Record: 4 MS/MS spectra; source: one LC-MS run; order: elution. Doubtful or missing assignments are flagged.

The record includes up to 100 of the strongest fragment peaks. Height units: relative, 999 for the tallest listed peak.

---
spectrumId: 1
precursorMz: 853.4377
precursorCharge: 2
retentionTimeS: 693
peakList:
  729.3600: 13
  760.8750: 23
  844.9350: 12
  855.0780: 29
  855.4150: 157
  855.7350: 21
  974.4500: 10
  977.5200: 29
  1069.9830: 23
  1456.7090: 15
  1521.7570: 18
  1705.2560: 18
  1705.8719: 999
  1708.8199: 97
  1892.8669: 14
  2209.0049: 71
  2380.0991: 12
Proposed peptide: GKPMDTVPLVM(ox)MAATK [very low, 30%] / GKPMDTVPLVMM(ox)AATK [very low, 25%]
Too few site-determining ions to place the modification firmly.
Identified fragments, assuming the first: 977.5200 (y9+) | 760.8750 (y14++) | 729.3600 (b7+) | 844.9350 (precursor-NH3++) | 1705.8719 (precursor+)

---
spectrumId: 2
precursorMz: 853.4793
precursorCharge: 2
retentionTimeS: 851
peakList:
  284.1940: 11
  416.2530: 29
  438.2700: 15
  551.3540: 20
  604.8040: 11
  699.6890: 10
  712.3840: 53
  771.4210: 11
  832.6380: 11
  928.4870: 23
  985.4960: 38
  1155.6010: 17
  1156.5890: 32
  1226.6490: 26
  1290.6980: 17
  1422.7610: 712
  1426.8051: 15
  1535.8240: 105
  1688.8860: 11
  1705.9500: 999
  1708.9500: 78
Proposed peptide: AVIPVAGLGMHMLPATK [fairly high, 90%]
Error: +1.3 ppm
Intensity explained: 90%
Backbone bonds with an ion: 7 of 16
From protein: UTP--glucose-1-phosphate uridylyltransferase (galF, P0AAB7)
Location: 6-22
Species: Escherichia coli
Order not fixed by the main ion series: A1-V2, P4-V5, G7-L8, M10-L13, P14-K17
Identified fragments: 416.2530 (y4+) | 928.4870 (y8+) | 985.4960 (y9+) | 1155.6010 (y11+) | 1226.6490 (y12+) | 1422.7610 (y14+) | 1535.8240 (y15+) | 284.1940 (b3+) | 551.3540 (b6+) | 1290.6980 (b13+) | 771.4210 (b16-H2O++) | 1705.9500 (precursor+) | 438.2700 (PVAGL internal)

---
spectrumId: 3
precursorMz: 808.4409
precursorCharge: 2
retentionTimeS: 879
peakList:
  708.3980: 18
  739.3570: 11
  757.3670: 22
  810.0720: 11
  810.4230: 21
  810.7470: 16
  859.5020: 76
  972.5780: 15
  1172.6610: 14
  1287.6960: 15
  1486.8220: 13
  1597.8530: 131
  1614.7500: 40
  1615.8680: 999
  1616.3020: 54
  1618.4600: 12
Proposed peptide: EAKDAEIPVFLLDR [fairly high, 90%]
Error: +3.4 ppm
Intensity explained: 81%
Backbone bonds with an ion: 6 of 13
From protein: Galactofuranose-binding protein YtfQ (ytfQ, P39325)
Location: 99-112
Species: Escherichia coli
Order not fixed by the main ion series: A5-E6, P8-R14
Identified fragments: 859.5020 (y7+) | 972.5780 (y8+) | 1172.6610 (y10+) | 1287.6960 (y11+) | 708.3980 (y12++) | 1486.8220 (y13+) | 757.3670 (b7+) | 739.3570 (b7-H2O+) | 1615.8680 (precursor+)

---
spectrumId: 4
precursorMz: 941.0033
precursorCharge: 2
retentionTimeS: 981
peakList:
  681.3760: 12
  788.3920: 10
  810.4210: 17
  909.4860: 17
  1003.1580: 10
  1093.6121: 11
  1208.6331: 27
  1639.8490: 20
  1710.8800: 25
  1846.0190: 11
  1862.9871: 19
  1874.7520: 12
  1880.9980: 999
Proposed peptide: GIAFGNIDAIVEHIQQR [fairly high, 90%]
Error: +0.9 ppm
Intensity explained: 96%
Backbone bonds with an ion: 7 of 16
From protein: Probable ketoamine kinase YniA (yniA, P58065)
Location: 163-179
Species: Escherichia coli
Order not fixed by the main ion series: G1-I2, F4-I7, A9-I10, H13-R17
Identified fragments: 681.3760 (y5+) | 810.4210 (y6+) | 909.4860 (y7+) | 1093.6121 (y9+) | 1208.6331 (y10+) | 1639.8490 (y14+) | 1710.8800 (y15+) | 788.3920 (b8+) | 1880.9980 (precursor+)

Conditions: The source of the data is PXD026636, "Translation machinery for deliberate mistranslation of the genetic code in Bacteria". Species sampled: Escherichia coli. The study examines whether an unusual prolyl-tRNA synthetase isoform (ProRSx) and its tRNA (tRNAProA), found mainly in plant-pathogenic Streptomyces, let cells read GCU alanine codons as proline. A GFP-mCherry reporter protein was purified from Escherichia coli and analysed by mass spectrometry to detect Ala→Pro substitutions. Experimental condition: material: affinity-purified GFP-mCherry reporter protein; extract: trypsin and chymotrypsin digest. Digestion: trypsin. The peptides were measured on timsTOF Pro.